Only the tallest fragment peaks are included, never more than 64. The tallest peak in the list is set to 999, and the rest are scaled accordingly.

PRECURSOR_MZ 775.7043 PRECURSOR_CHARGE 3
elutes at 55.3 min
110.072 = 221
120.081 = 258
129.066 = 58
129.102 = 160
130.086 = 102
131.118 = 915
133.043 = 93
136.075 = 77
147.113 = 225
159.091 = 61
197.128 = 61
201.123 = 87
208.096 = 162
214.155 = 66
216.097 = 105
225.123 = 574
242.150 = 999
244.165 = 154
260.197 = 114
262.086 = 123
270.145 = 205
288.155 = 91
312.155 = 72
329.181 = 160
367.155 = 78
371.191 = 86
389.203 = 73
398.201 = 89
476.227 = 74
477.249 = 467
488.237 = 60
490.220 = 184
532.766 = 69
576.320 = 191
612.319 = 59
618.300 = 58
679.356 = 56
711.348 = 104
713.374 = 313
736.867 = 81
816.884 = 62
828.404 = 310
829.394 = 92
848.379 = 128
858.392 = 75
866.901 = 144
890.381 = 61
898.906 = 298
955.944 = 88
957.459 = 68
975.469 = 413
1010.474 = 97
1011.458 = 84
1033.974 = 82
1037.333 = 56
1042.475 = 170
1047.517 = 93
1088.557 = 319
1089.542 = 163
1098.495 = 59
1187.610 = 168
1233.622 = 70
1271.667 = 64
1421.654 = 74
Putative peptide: LQSSLTC[+57.0215]NSM[+15.9949]VLFDHVGC[+57.0215]LK [very high, 99%]
Formula: C98H161N27O32S3 | Theoretical neutral mass: 2324.0963 Da | Mass error: -2.3 ppm | Matched intensity: 66% | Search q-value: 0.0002 | Taxon: Mus musculus | Observed mass: 2324.091 Da | Order taken from the database: L1-Q2, S4-L5, C7-N8, S9-M10, G17-C18
Explained peaks: {"imm(H)": 110.07, "imm(F)": 120.08, "y1-H2O": 129.10, "y1-NH3": 130.09, "imm(C(cam))": 133.04, "y1": 147.11, "internal SL": 201.12, "a2": 214.16, "internal QS": 216.10, "b2-NH3": 225.12, "b2": 242.15, "y2": 260.20, "internal TC[+57.0215]": 262.09, "internal SSL-H2O": 270.15, "internal SSL": 288.16, "b3-NH3": 312.16, "b3": 329.18, "internal SSLT": 389.20, "b4-H2O": 398.20, "y4": 477.25, "y8²⁺": 488.24, "y5": 576.32, "y12²⁺": 711.35, "y6": 713.37, "y7": 828.40, "y14²⁺": 848.38, "y15²⁺": 898.91, "y8-H2O": 957.46, "y8": 975.47, "y18-NH3²⁺": 1033.97, "y18²⁺": 1042.48, "y9": 1088.56, "y10": 1187.61}

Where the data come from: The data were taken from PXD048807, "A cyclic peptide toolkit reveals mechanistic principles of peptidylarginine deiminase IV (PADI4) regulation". Sample species: Mus musculus. Sample conditions: strain: E14 mouse embryonic stem cells; material: cell lysate; genotype: stable expression of human PADI4; extract: cyclic peptide pull-down. The peptides come from proteins digested with trypsin. How were the spectra acquired? On Q Exactive, using HCD.